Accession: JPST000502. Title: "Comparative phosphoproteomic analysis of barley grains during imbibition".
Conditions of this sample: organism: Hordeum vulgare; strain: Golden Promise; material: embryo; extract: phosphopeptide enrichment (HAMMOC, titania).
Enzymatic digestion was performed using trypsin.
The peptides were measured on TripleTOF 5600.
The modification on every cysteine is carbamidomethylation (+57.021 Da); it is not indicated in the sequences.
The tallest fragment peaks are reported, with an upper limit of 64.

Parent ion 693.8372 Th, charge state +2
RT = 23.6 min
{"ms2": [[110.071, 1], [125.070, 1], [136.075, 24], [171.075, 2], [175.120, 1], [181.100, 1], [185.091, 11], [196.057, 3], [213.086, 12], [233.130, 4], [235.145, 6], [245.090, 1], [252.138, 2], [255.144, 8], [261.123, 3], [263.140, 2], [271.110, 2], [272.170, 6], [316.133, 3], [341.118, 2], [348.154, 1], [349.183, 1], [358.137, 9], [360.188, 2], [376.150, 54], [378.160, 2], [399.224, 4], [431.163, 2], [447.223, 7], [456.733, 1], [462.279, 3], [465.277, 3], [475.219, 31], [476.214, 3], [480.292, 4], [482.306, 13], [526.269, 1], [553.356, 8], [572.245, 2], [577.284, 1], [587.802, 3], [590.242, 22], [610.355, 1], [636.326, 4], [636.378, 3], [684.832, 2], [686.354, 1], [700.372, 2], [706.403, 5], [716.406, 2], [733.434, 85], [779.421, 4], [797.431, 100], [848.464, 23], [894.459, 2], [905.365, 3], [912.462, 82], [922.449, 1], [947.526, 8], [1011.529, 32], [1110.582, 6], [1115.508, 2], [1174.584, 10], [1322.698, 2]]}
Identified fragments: 175.12 is y(1) +R | 272.17 is y(2) +P | 482.31 is y(4) +PL | 553.36 is y(5) +A | 700.37 is y(6) +M[Oxidation] | 797.43 is y(7) +P | 399.22 is y(7) 2+ | 912.46 is y(8) +D | 456.73 is y(8) 2+ | 1011.53 is y(9) +V | 1174.58 is y(10) +Y | 587.80 is y(10) 2+ | 636.33 is y(11) 2+ +P | 213.09 is b(2) +DP | 376.15 is b(3) +Y | 475.22 is b(4) +V | 590.24 is b(5) +D | 905.37 is b(8) +PM[Oxidation]A | 1115.51 is b(10) +PL | 255.14 is y(2)-NH3 | 465.28 is y(4)-NH3 | 636.38 is y(6)-CH4SO | 733.43 is y(7)-CH4SO | 848.46 is y(8)-CH4SO | 894.46 is y(8)-H2O | 947.53 is y(9)-CH4SO | 358.14 is b(3)-H2O | 572.25 is b(5)-H2O | 185.09 is a(2) | 348.15 is a(3) | 447.22 is a(4) | 684.83 is precursor-H2O 2+ | 233.13 is internal-PY-CO | 235.15 is internal-YV-CO | 261.12 is internal-PY | 263.14 is internal-YV | 316.13 is internal-PM[Oxidation]A | 431.16 is internal-DPM[Oxidation]A | 526.27 is internal-PM[Oxidation]APL | 136.08 is imm Y
Assignment: DPYVDPM[Oxidation]APLPR
Conf.: 0.99
Modifications: oxidation on M7; Chemical formula: C62H95N15O19S; Calculated mass: 1385.6649 Da; Explained intensity: 92%; Bond coverage: 10 of 11; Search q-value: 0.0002; Neutral mass: 1385.660 Da